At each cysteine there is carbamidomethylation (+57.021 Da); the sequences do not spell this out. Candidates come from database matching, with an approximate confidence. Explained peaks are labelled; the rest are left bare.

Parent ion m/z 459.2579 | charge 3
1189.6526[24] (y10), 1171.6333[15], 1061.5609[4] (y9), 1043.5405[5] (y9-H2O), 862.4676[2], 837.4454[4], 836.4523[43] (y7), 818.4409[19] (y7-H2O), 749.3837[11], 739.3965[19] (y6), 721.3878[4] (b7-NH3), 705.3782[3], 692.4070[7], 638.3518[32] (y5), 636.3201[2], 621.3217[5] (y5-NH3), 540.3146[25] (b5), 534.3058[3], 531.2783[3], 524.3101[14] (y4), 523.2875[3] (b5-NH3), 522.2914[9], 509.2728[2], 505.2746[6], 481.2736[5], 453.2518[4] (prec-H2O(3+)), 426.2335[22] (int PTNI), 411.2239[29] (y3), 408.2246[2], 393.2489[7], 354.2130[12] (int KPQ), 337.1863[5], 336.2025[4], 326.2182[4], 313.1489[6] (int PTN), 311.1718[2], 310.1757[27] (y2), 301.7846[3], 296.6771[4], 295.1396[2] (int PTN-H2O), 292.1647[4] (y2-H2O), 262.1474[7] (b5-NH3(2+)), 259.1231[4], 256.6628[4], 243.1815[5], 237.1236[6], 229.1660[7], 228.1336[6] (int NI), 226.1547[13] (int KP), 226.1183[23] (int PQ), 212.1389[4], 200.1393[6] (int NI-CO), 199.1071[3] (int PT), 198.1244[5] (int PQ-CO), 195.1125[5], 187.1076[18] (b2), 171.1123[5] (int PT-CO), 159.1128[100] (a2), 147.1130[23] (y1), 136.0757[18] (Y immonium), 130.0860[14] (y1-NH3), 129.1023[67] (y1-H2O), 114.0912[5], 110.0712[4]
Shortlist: {"SVKPQPTNITYK": "high"}
Mods: none
Formula: C62H102N16O19
Calculated mass: 1374.7507 Da
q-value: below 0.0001
Protein match: RFA2 protein (SMACR_04802, A0A8S9A6W6)
Protein positions: 74-85
Taxon: Sordaria macrospora
Neutral mass: 1374.752 Da

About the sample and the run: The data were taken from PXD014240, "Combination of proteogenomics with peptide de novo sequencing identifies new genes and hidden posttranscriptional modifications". organism=Sordaria macrospora. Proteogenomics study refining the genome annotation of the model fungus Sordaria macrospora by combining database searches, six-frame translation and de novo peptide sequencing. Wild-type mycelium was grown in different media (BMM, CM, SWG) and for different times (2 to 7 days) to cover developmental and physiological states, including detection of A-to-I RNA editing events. Protease for the digest: trypsin.